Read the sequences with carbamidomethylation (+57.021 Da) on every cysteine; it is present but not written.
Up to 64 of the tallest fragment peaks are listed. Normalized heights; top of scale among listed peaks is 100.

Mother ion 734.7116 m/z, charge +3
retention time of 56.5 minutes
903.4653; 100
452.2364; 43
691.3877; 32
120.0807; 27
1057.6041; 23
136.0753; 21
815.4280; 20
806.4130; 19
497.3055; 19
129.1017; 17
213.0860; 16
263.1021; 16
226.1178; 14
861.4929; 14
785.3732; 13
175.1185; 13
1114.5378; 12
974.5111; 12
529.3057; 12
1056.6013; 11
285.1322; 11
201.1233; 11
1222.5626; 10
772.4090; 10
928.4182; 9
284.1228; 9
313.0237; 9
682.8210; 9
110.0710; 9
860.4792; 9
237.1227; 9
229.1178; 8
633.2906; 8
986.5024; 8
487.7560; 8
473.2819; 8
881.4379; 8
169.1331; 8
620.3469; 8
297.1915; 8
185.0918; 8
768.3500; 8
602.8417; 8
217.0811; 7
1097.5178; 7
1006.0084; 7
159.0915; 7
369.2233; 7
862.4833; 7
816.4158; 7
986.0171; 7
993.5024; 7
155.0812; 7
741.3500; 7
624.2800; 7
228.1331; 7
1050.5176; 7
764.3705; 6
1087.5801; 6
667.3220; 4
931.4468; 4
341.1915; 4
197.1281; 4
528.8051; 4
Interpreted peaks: 175.1185 = y1 +R, 473.2819 = y4 +QGL, 620.3469 = y5 +F, 691.3877 = y6 +A, 806.4130 = y7 +D, 903.4653 = y8 +P, 452.2364 = y8^2, 974.5111 = y9 +A, 487.7560 = y9^2, 1087.5801 = y10 +L, 229.1178 = b2 +ID, 785.3732 = b7, 1114.5378 = b10 +ISE, 768.3500 = b7-17, 881.4379 = b8-17, 1097.5178 = b10-17, 201.1233 = a2, 185.0918 = internal PD-28, 213.0860 = internal PD, 217.0811 = internal SE, 284.1228 = internal APD, 120.0807 = F immonium
ID: IDLSNNQISELAPDAFQGLR as its M+1 isotope 90%
PTMs: none
Calculated monoisotopic mass: 2200.1124 Da
Bonds covered: 10 of 19
Protein: Slit homolog 2 protein (SLIT2, O94813)
Location: 329-348

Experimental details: Derived from Homo sapiens. Peptides were generated by digestion with trypsin. Fragmentation used: HCD.